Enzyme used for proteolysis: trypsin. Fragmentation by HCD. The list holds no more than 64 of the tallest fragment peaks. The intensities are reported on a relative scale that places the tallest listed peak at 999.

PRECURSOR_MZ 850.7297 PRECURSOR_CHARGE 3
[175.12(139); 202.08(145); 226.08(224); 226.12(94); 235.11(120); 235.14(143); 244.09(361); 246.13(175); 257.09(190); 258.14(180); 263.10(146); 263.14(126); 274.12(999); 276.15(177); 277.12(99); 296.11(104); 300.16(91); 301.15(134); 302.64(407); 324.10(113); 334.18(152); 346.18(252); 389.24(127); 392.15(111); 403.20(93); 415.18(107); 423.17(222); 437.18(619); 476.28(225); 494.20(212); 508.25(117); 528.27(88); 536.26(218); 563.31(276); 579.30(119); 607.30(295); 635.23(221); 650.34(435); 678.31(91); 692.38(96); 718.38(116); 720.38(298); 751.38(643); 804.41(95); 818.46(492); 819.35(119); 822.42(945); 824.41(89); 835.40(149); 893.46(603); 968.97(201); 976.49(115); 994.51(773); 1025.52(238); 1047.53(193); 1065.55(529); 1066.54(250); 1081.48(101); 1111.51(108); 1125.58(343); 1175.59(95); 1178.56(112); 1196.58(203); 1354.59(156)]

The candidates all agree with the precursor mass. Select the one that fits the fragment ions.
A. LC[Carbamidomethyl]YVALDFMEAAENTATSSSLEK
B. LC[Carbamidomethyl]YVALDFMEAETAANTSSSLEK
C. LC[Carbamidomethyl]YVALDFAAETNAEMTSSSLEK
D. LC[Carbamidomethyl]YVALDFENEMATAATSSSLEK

LC[Carbamidomethyl]YVALDFENEMATAATSSSLEK, choice D. The b and y ions that match come to 13 for A, 12 for B, 12 for C and 19 for D.

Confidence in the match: 99%
Fragment annotation: 274.12 [b2] | 822.42 [y8] | 994.51 [y10] | 751.38 [y7] | 437.18 [b3] | 893.46 [y9] | 1065.55 [y11] | 650.34 [y6] | 244.09 [internal-EN] | 720.38 [b6] | 607.30 [b5] | 563.31 [y5] | 476.28 [y4] | 226.08 [internal-EN-H2O] | 423.17 [internal-C[Carbamidomethyl]YV] | 536.26 [b4] | 494.20 [internal-C[Carbamidomethyl]YVA] | 1196.58 [y12] | 1047.53 [y11-H2O] | 258.14 [y2-H2O] | 276.15 [y2] | 246.13 [a2] | 1354.59 [b11] | 334.18 [internal-YVA] | 835.40 [b7] | 263.10 [internal-DF] | 235.14 [internal-YV-CO] | 389.24 [y3] | 263.14 [internal-YV] | 235.11 [internal-DF-CO] | 579.30 [a5] | 976.49 [y10-H2O] | 324.10 [internal-C[Carbamidomethyl]Y] | 1178.56 [y12-H2O] | 1111.51 [b9] | 296.11 [internal-C[Carbamidomethyl]Y-CO] | 277.12 [internal-FE] | 692.38 [a6] | 804.41 [y8-H2O] | 403.20 [y8-NH3(2+)] | 300.16 [internal-ALD]